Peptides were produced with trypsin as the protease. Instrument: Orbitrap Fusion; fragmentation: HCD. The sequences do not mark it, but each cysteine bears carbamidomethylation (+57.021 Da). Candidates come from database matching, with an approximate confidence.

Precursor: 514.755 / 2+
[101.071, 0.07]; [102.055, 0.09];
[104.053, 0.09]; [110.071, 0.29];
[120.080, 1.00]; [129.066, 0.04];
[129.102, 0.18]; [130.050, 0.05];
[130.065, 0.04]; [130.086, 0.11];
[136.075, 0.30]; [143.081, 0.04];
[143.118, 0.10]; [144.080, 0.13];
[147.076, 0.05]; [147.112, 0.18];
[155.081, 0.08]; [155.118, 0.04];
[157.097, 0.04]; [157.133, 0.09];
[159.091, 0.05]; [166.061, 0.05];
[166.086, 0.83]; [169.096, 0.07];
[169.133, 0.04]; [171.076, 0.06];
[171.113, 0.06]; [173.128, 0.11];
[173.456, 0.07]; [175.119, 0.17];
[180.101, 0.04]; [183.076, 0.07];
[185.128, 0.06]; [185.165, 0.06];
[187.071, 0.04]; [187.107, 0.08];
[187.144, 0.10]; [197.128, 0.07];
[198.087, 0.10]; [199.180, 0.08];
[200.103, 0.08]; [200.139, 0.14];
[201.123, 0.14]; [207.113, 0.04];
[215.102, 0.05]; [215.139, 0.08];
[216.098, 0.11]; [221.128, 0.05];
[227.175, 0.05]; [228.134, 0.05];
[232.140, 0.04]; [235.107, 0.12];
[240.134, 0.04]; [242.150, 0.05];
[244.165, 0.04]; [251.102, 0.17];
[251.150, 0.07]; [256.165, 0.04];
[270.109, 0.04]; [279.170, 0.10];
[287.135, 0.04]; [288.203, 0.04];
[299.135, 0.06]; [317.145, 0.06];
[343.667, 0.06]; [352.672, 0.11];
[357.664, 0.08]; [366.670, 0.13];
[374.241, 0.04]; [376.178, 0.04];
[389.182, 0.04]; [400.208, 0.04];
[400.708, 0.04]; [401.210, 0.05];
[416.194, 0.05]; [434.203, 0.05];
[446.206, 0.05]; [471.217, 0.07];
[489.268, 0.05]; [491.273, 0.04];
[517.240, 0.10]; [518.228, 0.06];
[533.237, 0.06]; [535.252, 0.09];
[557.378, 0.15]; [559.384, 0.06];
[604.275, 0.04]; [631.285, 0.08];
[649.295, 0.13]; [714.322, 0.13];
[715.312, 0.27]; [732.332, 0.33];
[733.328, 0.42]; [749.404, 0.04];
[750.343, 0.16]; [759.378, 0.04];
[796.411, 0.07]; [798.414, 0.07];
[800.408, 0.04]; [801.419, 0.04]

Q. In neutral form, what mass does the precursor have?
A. 1027.495 Da, calculated as (m/z − 1.00728) × 2.

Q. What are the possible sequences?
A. {"QASFTNTIF": "almost certain"}

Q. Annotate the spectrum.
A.
* 120.080 = imm. F
* 166.086 = y1
* 732.332 = b7-H2O
* 750.343 = b7
* 649.295 = b6
* 517.240 = b5-H2O
* 279.170 = y2
* 535.252 = b5
* 631.285 = b6-H2O
* 200.103 = b2
* 183.076 = b2-NH3
* 101.071 = a1
* 299.135 = internal-TNT-H2O
* 518.228 = b5-NH3
* 317.145 = internal-TNT
* 434.203 = b4
* 416.194 = b4-H2O
* 270.109 = b3-NH3
* 287.135 = b3